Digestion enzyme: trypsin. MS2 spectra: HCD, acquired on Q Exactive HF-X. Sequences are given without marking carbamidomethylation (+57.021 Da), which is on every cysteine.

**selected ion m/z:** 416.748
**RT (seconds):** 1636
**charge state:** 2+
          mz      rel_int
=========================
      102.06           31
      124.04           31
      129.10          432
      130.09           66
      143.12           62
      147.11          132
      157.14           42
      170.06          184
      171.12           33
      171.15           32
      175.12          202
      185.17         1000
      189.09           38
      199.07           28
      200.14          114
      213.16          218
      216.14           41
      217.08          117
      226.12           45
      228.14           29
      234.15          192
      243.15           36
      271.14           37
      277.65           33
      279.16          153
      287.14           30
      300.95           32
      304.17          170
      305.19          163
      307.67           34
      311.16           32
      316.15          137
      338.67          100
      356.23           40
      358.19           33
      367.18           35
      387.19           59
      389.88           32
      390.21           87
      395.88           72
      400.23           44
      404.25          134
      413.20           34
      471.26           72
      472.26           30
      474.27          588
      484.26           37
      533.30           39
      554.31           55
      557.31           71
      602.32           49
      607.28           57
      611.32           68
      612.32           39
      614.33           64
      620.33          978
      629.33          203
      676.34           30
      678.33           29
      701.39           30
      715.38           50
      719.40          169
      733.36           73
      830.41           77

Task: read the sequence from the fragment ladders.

The precursor appears at m/z 416.748 with charge 2+; its neutral mass is 831.481 Da.

y fragments, read from the C-terminus, starting with one water and one proton (19.018):
y1 147.11: +128.09 = K
y2 234.15: +87.04 = S
y3 305.19: +71.04 = A
y4 404.25: +99.06 = V
y5 533.30: +129.05 = E
y6 620.33: +87.03 = S
y7 719.40: +99.07 = V
MH+ minus the last y ion: 113.09 = L/I

Spectrum assigned to LVSEVASK (calc. 831.470 Da). The mass differences alone cannot distinguish L from I.

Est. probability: 99%
Marked peaks:
y1: 147.11
y2: 234.15
y3: 305.19
y4: 404.25
y5: 533.30
y6: 620.33
y7: 719.40
b2: 213.16
y1-H2O: 129.10
y1-NH3: 130.09
y2-H2O: 216.14
y6-H2O: 602.32
y7-H2O: 701.39
a2: 185.17
int(VA-CO): 143.12
int(VA): 171.12
int(SE-CO): 189.09
int(SE-H2O): 199.07
int(SE): 217.08
int(VSE): 316.15
int(SEVA): 387.19
imm(E): 102.06